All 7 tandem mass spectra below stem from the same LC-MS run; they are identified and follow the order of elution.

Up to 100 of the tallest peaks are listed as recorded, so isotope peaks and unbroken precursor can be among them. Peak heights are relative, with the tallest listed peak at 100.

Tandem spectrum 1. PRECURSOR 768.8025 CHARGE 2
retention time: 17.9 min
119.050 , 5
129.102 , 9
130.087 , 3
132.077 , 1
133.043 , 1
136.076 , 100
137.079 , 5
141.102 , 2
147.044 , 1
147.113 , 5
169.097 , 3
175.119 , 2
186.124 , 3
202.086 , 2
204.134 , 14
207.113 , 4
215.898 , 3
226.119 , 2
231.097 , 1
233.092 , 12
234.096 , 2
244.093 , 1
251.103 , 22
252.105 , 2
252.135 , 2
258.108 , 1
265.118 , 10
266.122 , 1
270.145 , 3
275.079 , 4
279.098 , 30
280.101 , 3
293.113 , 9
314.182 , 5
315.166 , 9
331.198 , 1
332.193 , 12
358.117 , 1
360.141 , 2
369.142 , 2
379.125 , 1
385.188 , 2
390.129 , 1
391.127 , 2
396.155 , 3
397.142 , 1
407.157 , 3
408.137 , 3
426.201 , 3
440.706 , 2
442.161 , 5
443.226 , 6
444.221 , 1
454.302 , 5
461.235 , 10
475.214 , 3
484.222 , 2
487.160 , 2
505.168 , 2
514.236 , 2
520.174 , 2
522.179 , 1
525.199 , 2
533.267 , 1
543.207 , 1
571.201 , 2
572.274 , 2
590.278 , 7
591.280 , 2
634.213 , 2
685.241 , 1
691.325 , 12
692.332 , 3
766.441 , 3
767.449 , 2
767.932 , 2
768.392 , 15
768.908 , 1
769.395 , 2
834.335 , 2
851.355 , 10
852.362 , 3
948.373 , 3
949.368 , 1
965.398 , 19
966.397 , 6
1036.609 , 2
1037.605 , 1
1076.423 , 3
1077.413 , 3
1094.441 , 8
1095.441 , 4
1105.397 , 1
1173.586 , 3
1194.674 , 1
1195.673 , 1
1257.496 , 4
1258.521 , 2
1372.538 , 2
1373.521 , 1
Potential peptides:
1. YDYENC[+57.0215]TEEQGK at M+1 | high, 99%
Fragment assignments:
129.102 y1-H2O
130.087 y1-NH3
133.043 immonium C(cam)
136.076 immonium Y
137.079 immonium Y+i
147.113 y1
186.124 y2-H2O
204.134 y2
231.097 internal-TE
244.093 internal-EN
251.103 a2
252.105 a2+i
258.108 internal-EQ
265.118 internal-YE-CO
266.122 internal-YE-CO+i
275.079 internal-NC[+57.0215]
279.098 b2
280.101 b2+i
293.113 internal-YE
314.182 y3-H2O
315.166 y3-NH3
332.193 y3
360.141 internal-TEE
390.129 internal-DYE-H2O
391.127 internal-C[+57.0215]TE
407.157 internal-YEN
408.137 internal-DYE
442.161 b3
443.226 y4-H2O
461.235 y4
505.168 internal-ENC[+57.0215]T
520.174 internal-C[+57.0215]TEE
522.179 internal-DYEN
543.207 a4
571.201 b4
590.278 y5
591.280 y5+i
685.241 b5
691.325 y6
692.332 y6+i
834.335 y7-NH3
851.355 y7
852.362 y7+i
948.373 y8-NH3
965.398 y8
966.397 y8+i
1076.423 y9-H2O
1077.413 y9-NH3
1094.441 y9
1095.441 y9+i
1257.496 y10
1372.538 y11

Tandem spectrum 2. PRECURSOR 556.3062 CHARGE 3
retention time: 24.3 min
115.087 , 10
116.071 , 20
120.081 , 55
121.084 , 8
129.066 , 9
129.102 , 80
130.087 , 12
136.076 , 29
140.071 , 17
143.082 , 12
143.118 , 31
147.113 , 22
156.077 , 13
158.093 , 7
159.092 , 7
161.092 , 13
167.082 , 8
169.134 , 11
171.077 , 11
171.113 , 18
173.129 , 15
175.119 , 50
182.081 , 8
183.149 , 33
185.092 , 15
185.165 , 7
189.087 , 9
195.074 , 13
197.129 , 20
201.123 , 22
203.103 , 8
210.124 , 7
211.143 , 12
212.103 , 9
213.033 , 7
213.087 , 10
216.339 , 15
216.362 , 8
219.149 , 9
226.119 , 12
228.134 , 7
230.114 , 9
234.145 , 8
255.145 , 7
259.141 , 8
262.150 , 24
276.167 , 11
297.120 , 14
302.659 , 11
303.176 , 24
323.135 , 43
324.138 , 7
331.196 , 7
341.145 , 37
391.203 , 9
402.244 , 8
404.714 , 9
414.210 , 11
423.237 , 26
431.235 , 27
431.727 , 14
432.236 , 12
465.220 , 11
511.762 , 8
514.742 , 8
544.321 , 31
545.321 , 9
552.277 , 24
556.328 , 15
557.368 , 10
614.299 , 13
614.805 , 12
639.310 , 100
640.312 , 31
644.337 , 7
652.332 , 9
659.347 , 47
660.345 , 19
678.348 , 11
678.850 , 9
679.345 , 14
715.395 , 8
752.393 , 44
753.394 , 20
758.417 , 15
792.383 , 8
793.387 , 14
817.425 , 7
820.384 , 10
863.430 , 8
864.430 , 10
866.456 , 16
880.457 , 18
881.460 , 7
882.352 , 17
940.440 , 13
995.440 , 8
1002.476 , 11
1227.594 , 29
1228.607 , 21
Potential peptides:
1. VPIKPQDEVDIQGAR at M+2 | high, 99%
Fragment assignments:
158.093 y1-NH3
169.134 a2
175.119 y1
197.129 b2
211.143 b4-NH3^2
303.176 y3
341.145 internal-PQD
414.210 y4-NH3
431.235 y4
432.236 y4+i
544.321 y5
545.321 y5+i
614.299 y11^2
614.805 y11^2+i
659.347 y6
660.345 y6+i
678.348 y12^2
678.850 y12^2+i
758.417 y7
1002.476 y9
1227.594 y11
1228.607 y11+i

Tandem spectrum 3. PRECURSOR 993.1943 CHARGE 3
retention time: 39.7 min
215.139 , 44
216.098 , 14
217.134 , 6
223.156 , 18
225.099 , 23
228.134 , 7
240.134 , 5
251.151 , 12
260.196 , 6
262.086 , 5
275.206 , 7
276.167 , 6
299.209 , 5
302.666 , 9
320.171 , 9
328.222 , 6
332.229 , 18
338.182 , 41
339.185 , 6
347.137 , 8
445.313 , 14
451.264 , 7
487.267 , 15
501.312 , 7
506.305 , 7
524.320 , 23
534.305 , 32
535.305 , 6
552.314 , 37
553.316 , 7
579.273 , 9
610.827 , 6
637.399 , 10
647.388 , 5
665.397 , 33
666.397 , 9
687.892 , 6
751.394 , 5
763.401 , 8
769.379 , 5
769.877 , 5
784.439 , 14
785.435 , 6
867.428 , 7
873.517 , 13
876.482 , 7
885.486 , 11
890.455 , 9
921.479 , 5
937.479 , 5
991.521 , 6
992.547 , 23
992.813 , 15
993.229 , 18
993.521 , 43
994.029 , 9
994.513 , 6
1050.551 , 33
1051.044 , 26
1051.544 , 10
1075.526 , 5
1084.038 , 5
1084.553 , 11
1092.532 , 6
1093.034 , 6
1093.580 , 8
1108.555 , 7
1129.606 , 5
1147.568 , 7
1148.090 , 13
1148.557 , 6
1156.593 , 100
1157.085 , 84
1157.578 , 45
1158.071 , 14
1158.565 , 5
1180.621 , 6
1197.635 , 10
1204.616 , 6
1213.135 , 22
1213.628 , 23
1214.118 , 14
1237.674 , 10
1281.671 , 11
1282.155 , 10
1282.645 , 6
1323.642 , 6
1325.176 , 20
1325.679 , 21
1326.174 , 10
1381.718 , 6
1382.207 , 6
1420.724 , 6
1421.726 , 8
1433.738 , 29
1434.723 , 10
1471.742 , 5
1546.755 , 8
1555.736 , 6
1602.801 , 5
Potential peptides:
1. TIISHIPDDRLIMSFGSGYGGNSLLGKK at M+1 | high, 99%
Fragment assignments:
215.139 b2
223.156 internal-HI-CO
225.099 internal-SH
251.151 internal-HI
275.206 y2
299.209 internal-LGK
320.171 internal-ISH-H2O
328.222 b3
332.229 y3
338.182 internal-ISH
339.185 internal-ISH+i
445.313 y4
451.264 internal-IISH
524.320 a5
534.305 b5-H2O
535.305 b5-H2O+i
552.314 b5
553.316 b5+i
610.827 y13-NH3^2
637.399 a6
647.388 b6-H2O
665.397 b6
666.397 b6+i
687.892 b12^2
873.517 y9
890.455 b16-NH3^2
921.479 y26^3
1050.551 y20^2
1051.044 y20^2+i
1051.544 y20^2+2i
1093.580 y11
1147.568 y22-H2O^2
1148.090 y22-NH3^2
1156.593 y22^2
1157.085 y22^2+i
1157.578 y22^2+2i
1158.071 y22^2+3i
1180.621 y12
1204.616 y23-NH3^2
1213.135 y23^2
1213.628 y23^2+i
1237.674 y13
1281.671 y24^2
1325.176 y25^2
1325.679 y25^2+i
1326.174 y25^2+2i
1381.718 y26^2
1471.742 y15
1602.801 y16

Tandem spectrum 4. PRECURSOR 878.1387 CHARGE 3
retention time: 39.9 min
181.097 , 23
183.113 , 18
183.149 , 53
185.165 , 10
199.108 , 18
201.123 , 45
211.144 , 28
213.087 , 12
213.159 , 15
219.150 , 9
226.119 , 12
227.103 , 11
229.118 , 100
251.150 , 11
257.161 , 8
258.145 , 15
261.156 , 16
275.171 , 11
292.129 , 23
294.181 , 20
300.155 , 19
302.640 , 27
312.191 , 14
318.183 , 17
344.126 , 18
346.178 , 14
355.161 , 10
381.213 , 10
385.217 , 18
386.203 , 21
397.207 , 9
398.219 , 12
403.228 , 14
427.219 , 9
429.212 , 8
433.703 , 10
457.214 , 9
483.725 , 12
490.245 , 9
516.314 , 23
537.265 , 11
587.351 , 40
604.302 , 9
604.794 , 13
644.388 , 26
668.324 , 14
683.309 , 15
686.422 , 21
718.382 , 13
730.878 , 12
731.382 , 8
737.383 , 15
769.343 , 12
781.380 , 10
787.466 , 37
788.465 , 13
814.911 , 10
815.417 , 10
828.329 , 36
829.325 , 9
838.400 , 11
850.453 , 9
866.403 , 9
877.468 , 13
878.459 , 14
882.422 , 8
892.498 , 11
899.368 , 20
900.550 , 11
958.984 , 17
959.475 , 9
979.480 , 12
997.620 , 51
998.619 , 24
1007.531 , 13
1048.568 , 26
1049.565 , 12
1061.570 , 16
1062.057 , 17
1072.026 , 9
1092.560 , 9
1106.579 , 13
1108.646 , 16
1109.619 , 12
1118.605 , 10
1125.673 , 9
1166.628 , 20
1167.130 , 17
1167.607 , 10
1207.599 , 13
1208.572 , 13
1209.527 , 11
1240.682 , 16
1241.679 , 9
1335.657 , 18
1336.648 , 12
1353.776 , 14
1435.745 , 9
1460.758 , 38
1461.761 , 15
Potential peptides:
1. IDAPLTDSQSHLLDQPLTVALQQK at M+1 | high, 99%
Fragment assignments:
201.123 a2
229.118 b2
257.161 y2-H2O
258.145 y2-NH3
275.171 y2
294.181 y5^2
300.155 b3
312.191 internal-PLT
385.217 y3-H2O
386.203 y3-NH3
397.207 b4
403.228 y3
427.219 internal-PLTD
516.314 y4
587.351 y5
686.422 y6
787.466 y7
788.465 y7+i
900.550 y8
1061.570 y19^2
1106.579 b21-NH3^2
1108.646 y10-NH3
1125.673 y10
1166.628 y21^2
1167.130 y21^2+i
1240.682 y11
1241.679 y11+i
1353.776 y12

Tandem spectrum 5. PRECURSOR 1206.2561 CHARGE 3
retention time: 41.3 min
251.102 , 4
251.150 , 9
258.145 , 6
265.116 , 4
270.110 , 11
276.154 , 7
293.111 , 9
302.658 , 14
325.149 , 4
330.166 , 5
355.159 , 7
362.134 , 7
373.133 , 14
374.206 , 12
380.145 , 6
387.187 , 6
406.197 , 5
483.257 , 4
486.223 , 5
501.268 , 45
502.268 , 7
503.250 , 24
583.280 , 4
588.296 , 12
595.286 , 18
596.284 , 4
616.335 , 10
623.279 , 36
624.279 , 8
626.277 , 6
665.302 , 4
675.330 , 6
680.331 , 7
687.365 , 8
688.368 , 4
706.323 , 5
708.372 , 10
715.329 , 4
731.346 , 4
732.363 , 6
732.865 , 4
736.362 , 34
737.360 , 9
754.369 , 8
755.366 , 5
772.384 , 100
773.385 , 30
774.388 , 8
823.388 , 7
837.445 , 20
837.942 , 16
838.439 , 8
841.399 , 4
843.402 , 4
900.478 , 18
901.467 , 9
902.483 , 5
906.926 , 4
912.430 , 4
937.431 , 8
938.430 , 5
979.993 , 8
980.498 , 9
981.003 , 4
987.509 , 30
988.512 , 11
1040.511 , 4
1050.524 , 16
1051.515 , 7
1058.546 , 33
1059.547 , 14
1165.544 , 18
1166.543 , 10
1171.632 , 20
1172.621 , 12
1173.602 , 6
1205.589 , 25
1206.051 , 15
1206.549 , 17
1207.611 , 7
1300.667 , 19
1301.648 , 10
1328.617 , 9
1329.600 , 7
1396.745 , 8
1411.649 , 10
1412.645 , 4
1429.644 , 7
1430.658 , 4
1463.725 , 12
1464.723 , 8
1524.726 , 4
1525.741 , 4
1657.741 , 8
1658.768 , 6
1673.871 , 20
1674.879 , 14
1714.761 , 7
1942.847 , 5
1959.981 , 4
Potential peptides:
1. GDAEIHISNIDYTIDGPMPLYELASKPSSPQEK at M+1 | high, 99%
Fragment assignments:
251.150 internal-IH
258.145 y2-H2O
265.116 internal-YT
270.110 internal-DGP
276.154 y2
293.111 internal-YE
330.166 internal-TID
355.159 internal-PQE
362.134 internal-DYT-H2O
373.133 b4
374.206 internal-PLY
380.145 internal-DYT
387.187 y3-NH3
406.197 internal-LYE
483.257 y4-H2O
486.223 b5
501.268 y4
502.268 y4+i
503.250 internal-PLYE
583.280 b11^2
588.296 y5
616.335 internal-PLYEL
623.279 b6
624.279 b6+i
626.277 internal-PSSPQE
675.330 y6
687.365 internal-PLYELA
688.368 internal-PLYELA+i
706.323 b13-H2O^2
715.329 b13^2
732.363 y13^2
732.865 y13^2+i
736.362 b7
737.360 b7+i
754.369 y7-H2O
772.384 y7
773.385 y7+i
774.388 y7+2i
823.388 b8
837.445 y15^2
837.942 y15^2+i
838.439 y15^2+2i
900.478 y8
937.431 b9
938.430 b9+i
979.993 y18^2
980.498 y18^2+i
981.003 y18^2+2i
987.509 y9
988.512 y9+i
1050.524 b10
1058.546 y10
1059.547 y10+i
1165.544 b11
1166.543 b11+i
1171.632 y11
1300.667 y12
1328.617 b12
1411.649 b13-H2O
1412.645 b13-H2O+i
1429.644 b13
1430.658 b13+i
1463.725 y13
1464.723 y13+i
1524.726 b14-H2O
1525.741 b14-NH3
1657.741 b15
1673.871 y15
1674.879 y15+i
1714.761 b16
1942.847 b18

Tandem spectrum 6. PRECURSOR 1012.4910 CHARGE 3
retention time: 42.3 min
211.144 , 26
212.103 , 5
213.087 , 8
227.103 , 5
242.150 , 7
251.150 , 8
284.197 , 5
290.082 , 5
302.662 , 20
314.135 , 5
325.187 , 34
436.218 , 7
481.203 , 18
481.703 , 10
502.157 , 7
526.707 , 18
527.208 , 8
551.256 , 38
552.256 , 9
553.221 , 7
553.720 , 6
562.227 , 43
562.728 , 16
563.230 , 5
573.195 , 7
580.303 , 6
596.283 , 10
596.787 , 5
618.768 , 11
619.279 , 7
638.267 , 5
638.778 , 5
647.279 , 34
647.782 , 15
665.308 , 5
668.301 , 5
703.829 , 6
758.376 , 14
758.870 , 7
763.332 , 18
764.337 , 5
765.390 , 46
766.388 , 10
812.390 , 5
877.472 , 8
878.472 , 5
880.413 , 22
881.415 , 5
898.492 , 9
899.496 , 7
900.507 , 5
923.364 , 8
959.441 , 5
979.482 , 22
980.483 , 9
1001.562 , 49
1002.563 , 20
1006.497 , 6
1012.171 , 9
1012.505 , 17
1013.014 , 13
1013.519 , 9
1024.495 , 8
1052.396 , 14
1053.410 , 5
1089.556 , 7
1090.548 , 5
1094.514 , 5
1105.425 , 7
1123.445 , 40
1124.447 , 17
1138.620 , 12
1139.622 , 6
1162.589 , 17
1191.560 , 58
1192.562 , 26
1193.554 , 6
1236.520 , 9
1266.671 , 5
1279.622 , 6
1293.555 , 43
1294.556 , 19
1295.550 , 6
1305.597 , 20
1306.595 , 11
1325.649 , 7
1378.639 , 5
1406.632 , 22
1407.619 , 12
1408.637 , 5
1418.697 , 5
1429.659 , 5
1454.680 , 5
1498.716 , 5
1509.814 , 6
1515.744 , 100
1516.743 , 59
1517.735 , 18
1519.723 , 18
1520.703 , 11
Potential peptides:
1. HLQGDPDC[+57.0215]EALGLIPINPDVDGQLYER at M+1 | high, 99%
Fragment assignments:
211.144 internal-IP
212.103 internal-NP
213.087 internal-DP
242.150 internal-LQ
251.150 b2
284.197 internal-LGL
290.082 internal-C[+57.0215]E
325.187 internal-PIN
502.157 internal-PDC[+57.0215]E
526.707 b9^2
527.208 b9^2+i
551.256 b5
552.256 b5+i
553.221 b10-H2O^2
553.720 b10-H2O^2+i
562.227 b10^2
562.728 b10^2+i
563.230 b10^2+2i
573.195 internal-PDC[+57.0215]EA
580.303 y4
596.283 y10^2
596.787 y10^2+i
618.768 b11^2
638.267 b12-H2O^2
647.279 b12^2
647.782 b12^2+i
703.829 b13^2
758.376 y13^2
763.332 b7
764.337 b7+i
765.390 y6
766.388 y6+i
880.413 y7
881.415 y7+i
923.364 b8
979.482 y8
980.483 y8+i
1006.497 precursor-NH3^3
1052.396 b9
1094.514 y9
1105.425 b10-H2O
1123.445 b10
1124.447 b10+i
1191.560 y10
1192.562 y10+i
1236.520 b11
1293.555 b12
1294.556 b12+i
1295.550 b12+2i
1305.597 y11
1306.595 y11+i
1378.639 a13
1406.632 b13
1418.697 y12
1498.716 y13-NH3
1515.744 y13
1516.743 y13+i
1517.735 precursor^2
1519.723 b14

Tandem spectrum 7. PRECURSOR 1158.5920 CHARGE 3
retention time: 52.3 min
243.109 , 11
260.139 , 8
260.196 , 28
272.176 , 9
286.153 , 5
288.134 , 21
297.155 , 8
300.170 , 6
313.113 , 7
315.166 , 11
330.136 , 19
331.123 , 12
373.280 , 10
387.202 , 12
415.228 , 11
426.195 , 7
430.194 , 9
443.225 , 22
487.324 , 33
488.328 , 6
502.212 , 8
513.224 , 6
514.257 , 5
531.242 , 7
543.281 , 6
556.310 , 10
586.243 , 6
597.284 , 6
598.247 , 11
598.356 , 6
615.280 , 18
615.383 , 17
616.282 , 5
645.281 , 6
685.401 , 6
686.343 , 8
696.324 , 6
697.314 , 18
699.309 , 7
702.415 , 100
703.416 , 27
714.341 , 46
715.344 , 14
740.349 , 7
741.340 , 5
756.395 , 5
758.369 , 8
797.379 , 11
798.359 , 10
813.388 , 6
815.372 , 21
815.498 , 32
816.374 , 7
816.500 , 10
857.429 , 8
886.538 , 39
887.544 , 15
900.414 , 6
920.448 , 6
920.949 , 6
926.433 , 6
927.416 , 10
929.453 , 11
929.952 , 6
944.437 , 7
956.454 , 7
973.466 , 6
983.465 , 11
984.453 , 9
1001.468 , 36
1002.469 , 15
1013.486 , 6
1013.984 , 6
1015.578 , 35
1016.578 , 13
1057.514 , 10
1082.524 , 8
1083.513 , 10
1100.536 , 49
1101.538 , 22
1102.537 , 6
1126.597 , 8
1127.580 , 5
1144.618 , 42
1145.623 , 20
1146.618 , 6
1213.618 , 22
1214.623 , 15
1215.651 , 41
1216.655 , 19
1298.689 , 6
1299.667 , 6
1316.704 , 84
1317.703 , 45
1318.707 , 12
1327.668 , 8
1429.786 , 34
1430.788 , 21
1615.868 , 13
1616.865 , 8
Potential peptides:
1. KDENQVTWVLNSLDNTWITAEEAISQNILK at M+1 | high, 99%
Fragment assignments:
243.109 internal-NQ
260.139 internal-TW-CO
260.196 y2
272.176 internal-WI-CO
286.153 internal-WV
288.134 internal-TW
297.155 internal-LNS-H2O
300.170 internal-WI
313.113 internal-DNT-H2O
315.166 internal-LNS
331.123 internal-DNT
373.280 y3
387.202 internal-VTW
430.194 internal-NSLD
443.225 internal-NQVT
487.324 y4
488.328 y4+i
598.247 b5-NH3
598.356 y5-NH3
615.383 y5
686.343 a6
696.324 b6-H2O
697.314 b6-NH3
702.415 y6
703.416 y6+i
714.341 b6
715.344 b6+i
797.379 b7-H2O
798.359 b7-NH3
813.388 b14-NH3^2
815.498 y7
816.500 y7+i
886.538 y8
887.544 y8+i
920.448 b16-H2O^2
920.949 b16-H2O^2+i
929.453 b16^2
929.952 b16^2+i
983.465 b8-H2O
1001.468 b8
1002.469 b8+i
1013.486 b17-H2O^2
1013.984 b17-H2O^2+i
1015.578 y9
1016.578 y9+i
1082.524 b9-H2O
1083.513 b9-NH3
1100.536 b9
1101.538 b9+i
1102.537 b9+2i
1144.618 y10
1145.623 y10+i
1146.618 y10+2i
1213.618 b10
1214.623 b10+i
1215.651 y11
1216.655 y11+i
1298.689 y12-H2O
1299.667 y12-NH3
1316.704 y12
1317.703 y12+i
1318.707 y12+2i
1327.668 b11
1429.786 y13
1430.788 y13+i
1615.868 y14
1616.865 y14+i

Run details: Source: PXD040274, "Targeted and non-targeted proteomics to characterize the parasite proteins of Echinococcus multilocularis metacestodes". The sample was prepared from Echinococcus multilocularis. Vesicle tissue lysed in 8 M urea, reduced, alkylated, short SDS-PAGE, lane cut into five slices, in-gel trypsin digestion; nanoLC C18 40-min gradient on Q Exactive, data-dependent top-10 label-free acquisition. Recorded for this sample: material: metacestode vesicle tissue; method: nanoLC C18, Q Exactive, data-dependent label-free. Proteolysis was carried out with trypsin. Fragmentation was done with HCD.